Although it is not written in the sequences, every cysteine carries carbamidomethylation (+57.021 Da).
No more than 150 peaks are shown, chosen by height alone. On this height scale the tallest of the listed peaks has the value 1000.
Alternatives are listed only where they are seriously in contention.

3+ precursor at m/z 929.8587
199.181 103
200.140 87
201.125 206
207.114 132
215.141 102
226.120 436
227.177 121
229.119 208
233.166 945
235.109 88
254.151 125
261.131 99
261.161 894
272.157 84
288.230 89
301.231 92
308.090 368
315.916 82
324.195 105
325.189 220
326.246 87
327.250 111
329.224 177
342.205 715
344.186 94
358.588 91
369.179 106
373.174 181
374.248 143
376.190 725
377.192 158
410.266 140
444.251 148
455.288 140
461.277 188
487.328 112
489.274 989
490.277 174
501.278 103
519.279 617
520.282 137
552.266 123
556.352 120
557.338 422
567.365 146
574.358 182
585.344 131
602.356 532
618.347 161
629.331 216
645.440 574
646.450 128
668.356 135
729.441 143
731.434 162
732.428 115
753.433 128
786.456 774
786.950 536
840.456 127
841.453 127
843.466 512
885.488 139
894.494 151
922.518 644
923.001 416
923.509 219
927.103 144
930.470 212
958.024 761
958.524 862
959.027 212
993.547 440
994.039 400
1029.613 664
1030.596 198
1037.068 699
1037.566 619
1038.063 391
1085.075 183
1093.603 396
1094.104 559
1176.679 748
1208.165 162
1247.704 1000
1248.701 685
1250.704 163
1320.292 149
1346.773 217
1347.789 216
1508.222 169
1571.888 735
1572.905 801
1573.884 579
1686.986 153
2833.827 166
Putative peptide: LFLDLLSAAGTNPQVAFGLQLVKEDK (99%)
Mods: none; Calculated mass: 2786.5218 Da; Share of listed intensity explained: 66%; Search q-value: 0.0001; From protein: Hemelipoglycoprotein, putative (IscW_ISCW021709, B7Q406); Position in protein: 386-411; Observed mass: 2786.554 Da; Residues the ladder does not order: L1-F2, G10-T11, P13-Q14, G18-Q20, K23-K26
Interpreted peaks: 1247.70 = y(11), 489.27 = b(4), 233.17 = a(2), 261.16 = b(2), 958.52 = y(18)^2+ isotope, 786.46 = y(14)^2+, 958.02 = y(18)^2+, 1176.68 = y(10), 1571.89 = y(14), 376.19 = int FLD, 342.21 = int LDL, 1037.07 = y(20)^2+, 1248.70 = y(11) isotope, 1029.61 = y(9), 922.52 = y(17)^2+, 1037.57 = y(20)^2+ isotope, 519.28 = y(4), 1094.10 = y(21)^2+ isotope, 602.36 = b(5), 843.47 = y(15)^2+, 993.55 = y(19)^2+, 226.12 = int PQ, 1093.60 = y(21)^2+, 1038.06 = y(20)^2+ 2nd isotope, 325.19 = int PQV, 1346.77 = y(12), 959.03 = y(18)^2+ 2nd isotope, 229.12 = int LD, 201.13 = int LS, 461.28 = a(4), 1085.08 = y(21)-17^2+, 373.17 = y(3)-18, 490.28 = b(4) isotope, 731.43 = y(6), 618.35 = y(5), 377.19 = int FLD isotope, 374.25 = b(3), 455.29 = int LDLL, 885.49 = y(16)-17^2+, 520.28 = y(4) isotope, 227.18 = int LL, 501.28 = y(4)-18, 199.18 = int LL-28

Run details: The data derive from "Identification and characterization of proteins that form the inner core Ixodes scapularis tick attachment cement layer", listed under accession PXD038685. The study's record names Ixodes scapularis and Oryctolagus cuniculus. The study identifies proteins forming the inner core layer of Ixodes scapularis attachment cement, aiming to find targets whose disruption would prevent tick feeding. Cement was isolated by laser-capture microdissection from cryosections of rabbit skin biopsies at sites where adult female ticks had been attached for 6 h or 24 h, and proteins were identified by LC-MS/MS, with unfed tick mouthparts used for comparison. Sample conditions: extract: urea protein extract, trypsin digest. The digesting enzyme was trypsin. MS/MS acquired on Q Exactive HF.